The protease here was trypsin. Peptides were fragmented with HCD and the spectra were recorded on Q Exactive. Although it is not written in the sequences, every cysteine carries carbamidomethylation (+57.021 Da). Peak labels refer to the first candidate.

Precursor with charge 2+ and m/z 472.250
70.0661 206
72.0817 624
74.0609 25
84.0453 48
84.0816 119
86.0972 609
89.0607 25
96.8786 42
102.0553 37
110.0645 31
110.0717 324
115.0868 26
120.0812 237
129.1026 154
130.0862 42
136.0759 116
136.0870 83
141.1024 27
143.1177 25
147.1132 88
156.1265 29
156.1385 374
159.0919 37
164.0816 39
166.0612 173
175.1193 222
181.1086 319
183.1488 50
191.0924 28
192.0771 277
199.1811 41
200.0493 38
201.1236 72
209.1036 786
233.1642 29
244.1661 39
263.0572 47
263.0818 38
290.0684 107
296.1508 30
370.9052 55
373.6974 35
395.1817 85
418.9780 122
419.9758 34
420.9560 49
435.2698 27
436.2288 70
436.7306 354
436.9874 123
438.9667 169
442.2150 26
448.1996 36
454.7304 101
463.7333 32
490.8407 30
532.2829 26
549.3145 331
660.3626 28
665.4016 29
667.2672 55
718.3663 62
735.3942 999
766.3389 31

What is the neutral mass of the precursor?
942.485 Da, obtained as 2 × (m/z − 1.00728).

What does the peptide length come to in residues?
Number of residues: 7.

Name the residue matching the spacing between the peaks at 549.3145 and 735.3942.
Taking the difference yields 186.0797, in agreement with tryptophan (W), residue mass 186.0793.

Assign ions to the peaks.
immonium L/I (86.0972), immonium H (110.0717), immonium F (120.0812), immonium W (159.0919), y1 (175.1193), a2 (181.1086), b2-18 (191.0924), b2 (209.1036), b3 (395.1817), y3 (435.2698), y6(2+) (436.7306), int. WNF (448.1996), precursor-17(2+) (463.7333), y4-17 (532.2829), y4 (549.3145), y5-17 (718.3663), y5 (735.3942)

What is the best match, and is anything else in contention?
AHWNFLR
Estimated probability: 99%

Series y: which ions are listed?
y1, y3, y4, y5 and y6.

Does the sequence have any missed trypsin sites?
No missed sites.

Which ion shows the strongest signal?
m/z 735.3942: y5, the last 5 residues (WNFLR), charge 1+.